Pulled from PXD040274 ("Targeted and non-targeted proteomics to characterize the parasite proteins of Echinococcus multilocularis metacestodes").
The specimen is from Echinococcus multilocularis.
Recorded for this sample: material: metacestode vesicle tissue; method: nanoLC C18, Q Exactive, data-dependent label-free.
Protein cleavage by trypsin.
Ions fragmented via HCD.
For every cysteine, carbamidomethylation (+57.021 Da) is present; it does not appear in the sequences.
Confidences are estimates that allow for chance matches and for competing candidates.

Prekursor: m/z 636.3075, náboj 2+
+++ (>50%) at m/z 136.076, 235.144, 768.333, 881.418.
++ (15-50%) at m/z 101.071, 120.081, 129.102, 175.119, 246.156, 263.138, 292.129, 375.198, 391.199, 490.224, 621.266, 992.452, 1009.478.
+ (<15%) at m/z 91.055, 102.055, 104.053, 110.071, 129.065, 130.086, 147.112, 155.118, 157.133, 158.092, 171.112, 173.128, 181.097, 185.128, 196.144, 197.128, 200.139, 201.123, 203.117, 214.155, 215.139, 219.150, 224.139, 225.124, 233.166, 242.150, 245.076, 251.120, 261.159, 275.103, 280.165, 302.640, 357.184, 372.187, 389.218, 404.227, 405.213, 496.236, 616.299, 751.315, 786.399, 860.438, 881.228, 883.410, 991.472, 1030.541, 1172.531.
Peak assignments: 175.119 = y1 +R; 246.156 = y2 +A; 375.198 = y3 +E; 490.224 = y4 +D; 621.266 = y5 +M; 768.333 = y6 +F; 881.418 = y7 +L; 1009.478 = y8 +Q; 1172.531 = y9 +Y; 263.138 = b2 +VY; 391.199 = b3 +Q; 158.092 = y1-NH3; 357.184 = y3-H2O; 751.315 = y6-NH3; 991.472 = y8-H2O; 992.452 = y8-NH3; 496.236 = y8-H2O++; 235.144 = a2; 214.155 = int. QL-CO; 233.166 = int. LF-CO; 242.150 = int. QL; 245.076 = int. DE; 261.159 = int. LF; 292.129 = int. YQ; 389.218 = int. QLF; 405.213 = int. YQL; 101.071 = imm Q; 102.055 = imm E; 104.053 = imm M; 120.081 = imm F; 136.076 = imm Y
Putative peptide: VYQLFMDEAR, probability 0.99
Calculated mass: 1270.6016 Da | Precursor mass error: -0.9 ppm | Share of listed intensity explained: 79% | Source protein: RuvB-like helicase (EmuJ_000332300, A0A068Y0G5) | Position in protein: 429-438 | Taxon: Echinococcus multilocularis | Observed mass: 1270.600 Da | Order not fixed by the main ion series: none